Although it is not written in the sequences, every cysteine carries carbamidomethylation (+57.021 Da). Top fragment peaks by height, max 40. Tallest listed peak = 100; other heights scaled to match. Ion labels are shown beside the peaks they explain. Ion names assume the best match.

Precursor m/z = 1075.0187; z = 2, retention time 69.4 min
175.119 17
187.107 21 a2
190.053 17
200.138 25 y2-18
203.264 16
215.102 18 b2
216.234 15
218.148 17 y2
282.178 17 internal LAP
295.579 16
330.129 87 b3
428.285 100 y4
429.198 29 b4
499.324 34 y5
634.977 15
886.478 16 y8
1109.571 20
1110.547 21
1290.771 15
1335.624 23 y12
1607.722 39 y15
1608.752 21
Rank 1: DVDVLSNASCTTNCLAPLAK
Reliability: 0.90
Intensity explained: 71%
Protein match: Glyceraldehyde-3-phosphate dehydrogenase (ASPBRDRAFT_196232, A0A1L9UKG1)
Location: 142-161
Species: Aspergillus brasiliensis
Stretches of unproven order: D1-V2, S6-A8, S9-T12, N13-L15, P17-L18, A19-K20

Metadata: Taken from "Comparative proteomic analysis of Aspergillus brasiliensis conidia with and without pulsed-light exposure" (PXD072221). The sample is from Aspergillus brasiliensis CBS 101740. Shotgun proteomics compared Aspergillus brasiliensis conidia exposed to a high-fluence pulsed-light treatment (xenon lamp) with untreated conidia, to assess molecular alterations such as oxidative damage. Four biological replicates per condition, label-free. Conditions of this sample: strain: CBS 101740; material: conidia; treatment: untreated control; dose: 0 J/cm2. Enzyme used for proteolysis: trypsin. The spectra were recorded on Q Exactive HF.